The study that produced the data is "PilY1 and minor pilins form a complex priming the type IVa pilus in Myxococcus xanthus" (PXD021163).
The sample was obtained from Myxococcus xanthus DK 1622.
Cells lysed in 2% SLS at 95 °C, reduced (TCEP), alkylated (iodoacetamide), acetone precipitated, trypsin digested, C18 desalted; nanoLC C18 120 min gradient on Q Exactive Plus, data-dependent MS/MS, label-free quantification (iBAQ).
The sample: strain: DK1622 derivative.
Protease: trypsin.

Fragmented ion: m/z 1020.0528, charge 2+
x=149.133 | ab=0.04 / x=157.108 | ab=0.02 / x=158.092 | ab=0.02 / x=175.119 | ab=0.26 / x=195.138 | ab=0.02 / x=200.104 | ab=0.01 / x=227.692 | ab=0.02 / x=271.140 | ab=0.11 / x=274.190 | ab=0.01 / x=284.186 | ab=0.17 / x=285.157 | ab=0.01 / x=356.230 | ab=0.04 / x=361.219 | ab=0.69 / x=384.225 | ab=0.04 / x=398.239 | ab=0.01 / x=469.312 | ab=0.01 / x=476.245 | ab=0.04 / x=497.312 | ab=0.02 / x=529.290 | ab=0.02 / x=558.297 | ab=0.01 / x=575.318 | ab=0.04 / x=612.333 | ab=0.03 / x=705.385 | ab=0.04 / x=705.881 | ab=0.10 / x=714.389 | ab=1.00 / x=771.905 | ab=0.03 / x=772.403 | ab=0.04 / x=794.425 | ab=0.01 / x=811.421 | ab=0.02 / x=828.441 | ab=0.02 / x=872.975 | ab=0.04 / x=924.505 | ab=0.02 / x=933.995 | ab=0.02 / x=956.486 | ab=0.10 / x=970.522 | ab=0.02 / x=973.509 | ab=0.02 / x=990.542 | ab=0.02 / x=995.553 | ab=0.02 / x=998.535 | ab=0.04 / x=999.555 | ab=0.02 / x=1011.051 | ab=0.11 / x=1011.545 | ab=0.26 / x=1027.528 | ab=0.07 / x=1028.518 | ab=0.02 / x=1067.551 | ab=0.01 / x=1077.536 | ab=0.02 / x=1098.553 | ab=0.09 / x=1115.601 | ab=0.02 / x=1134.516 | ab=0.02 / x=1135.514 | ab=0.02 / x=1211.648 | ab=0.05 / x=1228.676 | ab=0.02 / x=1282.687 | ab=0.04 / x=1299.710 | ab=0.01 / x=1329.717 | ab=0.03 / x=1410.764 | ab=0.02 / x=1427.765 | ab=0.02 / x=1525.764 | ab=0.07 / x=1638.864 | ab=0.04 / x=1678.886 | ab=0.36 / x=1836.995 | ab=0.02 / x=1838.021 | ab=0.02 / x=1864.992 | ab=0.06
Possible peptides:
#1 VGNLLDQALAAGANRVDSVR, 99%
Modified residues: none
Chemical formula: C85H147N29O29
Calculated mass: 2038.0919 Da
Intensity explained: 88%
Protein: 28 kDa outer membrane protein (MXAN_7203, Q1CWA7)
Residues: 140-159
Neutral mass: 2038.091 Da
Fragment matches:
m/z 157.108: y1-18
m/z 158.092: y1-17
m/z 175.119: y1
m/z 200.104: internal-QA
m/z 271.140: b3
m/z 274.190: y2
m/z 285.157: internal-GNL
m/z 356.230: a4
m/z 361.219: y3
m/z 384.225: b4
m/z 398.239: internal-GNLL
m/z 469.312: a5
m/z 476.245: y4
m/z 497.312: b5
m/z 558.297: y11^2+
m/z 575.318: y5
m/z 612.333: b6
m/z 705.385: y14-18^2+
m/z 705.881: y14-17^2+
m/z 714.389: y14^2+
m/z 771.905: y15^2+
m/z 772.403: y15^2+ 13C
m/z 811.421: b8
m/z 828.441: y16^2+
m/z 924.505: b9
m/z 956.486: y9-17
m/z 970.522: y19^2+
m/z 973.509: y9
m/z 995.553: b10
m/z 1011.051: parent-18^2+
m/z 1011.545: parent-17^2+
m/z 1027.528: y10-17
m/z 1098.553: y11-17
m/z 1115.601: y11
m/z 1211.648: y12-17
m/z 1228.676: y12
m/z 1282.687: y13-17
m/z 1299.710: y13
m/z 1410.764: y14-17
m/z 1427.765: y14
m/z 1525.764: y15-17
m/z 1638.864: y16-17
m/z 1678.886: b17
m/z 1836.995: a19
m/z 1864.992: b19